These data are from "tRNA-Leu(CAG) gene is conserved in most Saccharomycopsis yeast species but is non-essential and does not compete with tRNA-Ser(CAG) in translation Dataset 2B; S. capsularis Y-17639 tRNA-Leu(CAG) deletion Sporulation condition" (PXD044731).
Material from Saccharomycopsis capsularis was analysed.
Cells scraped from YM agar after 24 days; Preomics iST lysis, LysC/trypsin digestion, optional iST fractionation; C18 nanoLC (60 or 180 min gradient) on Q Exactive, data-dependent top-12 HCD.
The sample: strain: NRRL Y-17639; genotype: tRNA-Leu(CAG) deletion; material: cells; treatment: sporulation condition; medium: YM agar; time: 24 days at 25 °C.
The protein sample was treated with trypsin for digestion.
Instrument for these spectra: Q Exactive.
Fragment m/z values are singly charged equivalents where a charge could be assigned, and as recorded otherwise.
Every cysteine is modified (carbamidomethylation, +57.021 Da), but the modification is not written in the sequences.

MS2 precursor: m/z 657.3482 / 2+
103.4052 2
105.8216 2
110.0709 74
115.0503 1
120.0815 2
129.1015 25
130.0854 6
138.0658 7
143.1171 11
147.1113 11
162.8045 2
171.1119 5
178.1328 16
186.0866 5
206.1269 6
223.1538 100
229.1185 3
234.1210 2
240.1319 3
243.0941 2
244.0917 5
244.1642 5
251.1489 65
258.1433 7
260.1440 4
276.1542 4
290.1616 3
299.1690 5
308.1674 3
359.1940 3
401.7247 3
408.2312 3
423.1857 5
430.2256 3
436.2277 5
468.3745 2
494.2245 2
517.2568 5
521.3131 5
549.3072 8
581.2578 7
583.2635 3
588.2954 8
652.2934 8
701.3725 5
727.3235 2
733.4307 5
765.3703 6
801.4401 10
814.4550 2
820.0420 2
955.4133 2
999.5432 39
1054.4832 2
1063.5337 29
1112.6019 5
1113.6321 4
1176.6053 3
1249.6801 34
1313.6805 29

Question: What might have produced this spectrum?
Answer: HIGQLLASAM(+15.99)EK, very high

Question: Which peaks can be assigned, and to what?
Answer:
110.0709: imm(H)
129.1015: y1-H2O
130.0854: y1-NH3
143.1171: internal IG-CO
147.1113: y1
171.1119: internal IG
186.0866: internal GQ
223.1538: a2
251.1489: b2
258.1433: y2-H2O
276.1542: y2
290.1616: b3-H2O
299.1690: internal IGQ
308.1674: b3
401.7247: b8-H2O++
408.2312: a4
423.1857: y3
430.2256: y4-CH4SO
436.2277: b4
494.2245: y4
517.2568: y5-CH4SO
521.3131: a5
549.3072: b5
581.2578: y5
588.2954: y6-CH4SO
652.2934: y6
733.4307: b7
765.3703: y7
999.5432: y10-CH4SO
1063.5337: y10
1176.6053: y11
1313.6805: p

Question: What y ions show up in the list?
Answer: y1, y2, y3, y4, y5, y6, y7, y10 and y11.

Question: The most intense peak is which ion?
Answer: The ion at m/z 223.1538 is a2, corresponding to the first 2 residues (HI), charge 1+, minus CO.

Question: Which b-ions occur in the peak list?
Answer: b2, b3, b4, b5 and b7.